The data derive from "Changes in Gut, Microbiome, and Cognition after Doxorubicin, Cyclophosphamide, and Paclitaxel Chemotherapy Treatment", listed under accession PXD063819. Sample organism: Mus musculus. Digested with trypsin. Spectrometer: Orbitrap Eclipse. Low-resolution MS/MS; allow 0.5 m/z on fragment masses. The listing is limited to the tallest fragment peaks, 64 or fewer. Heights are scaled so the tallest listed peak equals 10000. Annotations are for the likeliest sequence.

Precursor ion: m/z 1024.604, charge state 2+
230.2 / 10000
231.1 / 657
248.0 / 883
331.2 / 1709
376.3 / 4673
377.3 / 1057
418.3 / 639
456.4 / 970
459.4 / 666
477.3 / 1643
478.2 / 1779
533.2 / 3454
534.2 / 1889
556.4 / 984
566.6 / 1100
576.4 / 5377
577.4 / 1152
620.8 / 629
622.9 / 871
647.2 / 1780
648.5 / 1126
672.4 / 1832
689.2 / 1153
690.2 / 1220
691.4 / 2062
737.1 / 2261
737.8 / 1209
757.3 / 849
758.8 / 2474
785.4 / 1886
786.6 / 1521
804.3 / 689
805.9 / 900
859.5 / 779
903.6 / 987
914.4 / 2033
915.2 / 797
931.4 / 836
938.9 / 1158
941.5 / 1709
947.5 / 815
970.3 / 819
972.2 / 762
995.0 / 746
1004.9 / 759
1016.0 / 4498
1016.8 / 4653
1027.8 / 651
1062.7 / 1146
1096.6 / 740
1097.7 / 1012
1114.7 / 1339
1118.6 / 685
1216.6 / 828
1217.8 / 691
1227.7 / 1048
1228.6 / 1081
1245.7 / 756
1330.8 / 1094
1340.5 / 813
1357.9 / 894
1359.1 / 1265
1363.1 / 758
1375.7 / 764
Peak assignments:
- 376.3: y(1)
- 477.3: y(2)
- 576.4: y(3)
- 691.4: y(4)
- 1016.8: y(7)
- 859.5: y(13)(2+)
- 331.2: b(1)
- 418.3: b(2)
- 533.2: b(3)
- 622.9: b(9)(2+)
- 1357.9: b(10)
- 737.1: b(11)(2+)
- 459.4: y(2)-H2O
- 672.4: b(4)-NH3
- 785.4: b(5)-NH3
- 1114.7: b(8)-NH3
- 1227.7: b(9)-NH3
- 903.6: a(6)
- 1016.0: prec-H2O(2+)
- 377.3: y(1) isotope
- 577.4: y(3) isotope
Candidate: [TMT6plex]-TSDRLETVILDVTK[TMT6plex] (firm)
Elemental formula: C84[13C]8H160N20[15N]2O29
Calculated mass: 2047.1931 Da
Bonds covered: 9 of 13
Neutral mass: 2047.193 Da
Order not fixed by the main ion series: R4-T7, V8-I9